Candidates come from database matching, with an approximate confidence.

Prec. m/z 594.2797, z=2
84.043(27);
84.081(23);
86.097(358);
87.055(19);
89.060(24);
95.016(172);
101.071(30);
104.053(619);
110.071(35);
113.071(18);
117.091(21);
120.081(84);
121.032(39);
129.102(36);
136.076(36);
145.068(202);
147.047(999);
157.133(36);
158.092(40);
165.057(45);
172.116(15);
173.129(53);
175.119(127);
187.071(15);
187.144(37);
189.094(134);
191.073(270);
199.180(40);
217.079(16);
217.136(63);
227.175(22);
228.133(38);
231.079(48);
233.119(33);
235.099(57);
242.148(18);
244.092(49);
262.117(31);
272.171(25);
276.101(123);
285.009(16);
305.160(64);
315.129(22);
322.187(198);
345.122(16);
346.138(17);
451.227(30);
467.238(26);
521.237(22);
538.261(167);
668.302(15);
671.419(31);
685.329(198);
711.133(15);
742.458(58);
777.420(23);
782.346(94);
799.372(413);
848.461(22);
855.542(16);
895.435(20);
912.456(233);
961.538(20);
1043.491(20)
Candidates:
1) SGMLNFSEFR | 0.99
Precursor mass error: +0.6 ppm; Intensity explained: 51%; Bond coverage: 8 of 9; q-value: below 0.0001
Labelled peaks:
84.043(27) immonium E-H2O;
84.081(23) none;
86.097(358) immonium L/I;
87.055(19) immonium N;
89.060(24) none;
95.016(172) none;
101.071(30) none;
104.053(619) immonium M;
110.071(35) none;
113.071(18) none;
117.091(21) none;
120.081(84) immonium F;
121.032(39) none;
129.102(36) none;
136.076(36) none;
145.068(202) none;
147.047(999) none;
157.133(36) none;
158.092(40) y1-NH3;
165.057(45) none;
172.116(15) none;
173.129(53) none;
175.119(127) y1;
187.071(15) none;
187.144(37) none;
189.094(134) none;
191.073(270) none;
199.180(40) none;
217.079(16) int(SE);
217.136(63) none;
227.175(22) none;
228.133(38) int(LN);
231.079(48) none;
233.119(33) none;
235.099(57) none;
242.148(18) none;
244.092(49) none;
262.117(31) int(NF);
272.171(25) none;
276.101(123) b3;
285.009(16) none;
305.160(64) y2-NH3;
315.129(22) none;
322.187(198) y2;
345.122(16) none;
346.138(17) none;
451.227(30) y3;
467.238(26) none;
521.237(22) y4-NH3;
538.261(167) y4;
668.302(15) y5-NH3;
671.419(31) none;
685.329(198) y5;
711.133(15) none;
742.458(58) none;
777.420(23) none;
782.346(94) y6-NH3;
799.372(413) y6;
848.461(22) none;
855.542(16) none;
895.435(20) y7-NH3;
912.456(233) y7;
961.538(20) none;
1043.491(20) y8

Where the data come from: The sample under study is from Schistosoma mansoni. Experimental condition: material: male head; time: adult, 45 days after mouse infection; sex: male. Peptides were generated by digestion with trypsin.